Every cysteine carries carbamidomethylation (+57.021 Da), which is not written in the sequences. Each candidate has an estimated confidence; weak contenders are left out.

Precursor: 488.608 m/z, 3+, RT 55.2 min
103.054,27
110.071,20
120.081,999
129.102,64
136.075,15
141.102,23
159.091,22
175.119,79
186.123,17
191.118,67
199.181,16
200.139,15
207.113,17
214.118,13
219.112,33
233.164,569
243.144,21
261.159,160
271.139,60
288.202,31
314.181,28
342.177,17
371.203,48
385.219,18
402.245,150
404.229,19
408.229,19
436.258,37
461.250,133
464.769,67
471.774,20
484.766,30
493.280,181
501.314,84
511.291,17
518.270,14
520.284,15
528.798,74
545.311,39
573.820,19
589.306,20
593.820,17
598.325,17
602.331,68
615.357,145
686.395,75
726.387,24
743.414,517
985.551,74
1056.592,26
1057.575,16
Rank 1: FLFAK[+114.0429]GANVNLR
Probability: 99%
Modifications: a diglycine remnant of ubiquitin on K5
Monoisotopic mass: 1462.8045 Da
Cleavages seen: 10 of 11
Protein match: 2-5A-dependent ribonuclease (Rnasel, Q05921)
Residues: 143-154
Taxon: Mus musculus
Measured neutral mass: 1462.802 Da
Residues whose order the peaks leave open: F1-L2
Peak identities: 120.081 -> immonium F; 175.119 -> y1; 186.123 -> int(NV-CO); 191.118 -> int(FA-CO); 214.118 -> int(NV); 219.112 -> int(FA); 233.164 -> a2; 261.159 -> b2; 288.202 -> y2; 314.181 -> int(AK[+114.0429]); 342.177 -> int(GANV); 371.203 -> int(AK[+114.0429]G); 385.219 -> y3-NH3; 402.245 -> y3; 408.229 -> b3; 461.250 -> b4-H2O; 484.766 -> y8-NH3^2+; 493.280 -> y8^2+; 501.314 -> y4; 518.270 -> int(FAK[+114.0429]G); 520.284 -> y9-NH3^2+; 528.798 -> y9^2+; 593.820 -> y10-NH3^2+; 598.325 -> y5-NH3; 602.331 -> y10^2+; 615.357 -> y5; 686.395 -> y6; 726.387 -> y7-NH3; 743.414 -> y7; 985.551 -> y8; 1056.592 -> y9

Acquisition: Derived from Mus musculus. The sample: material: macrophages; treatment: lipopolysaccharide; extract: K-ε-GG ubiquitin remnant peptide enrichment. The proteins had been digested by trypsin. The spectra come from Q Exactive, and fragmentation was by HCD.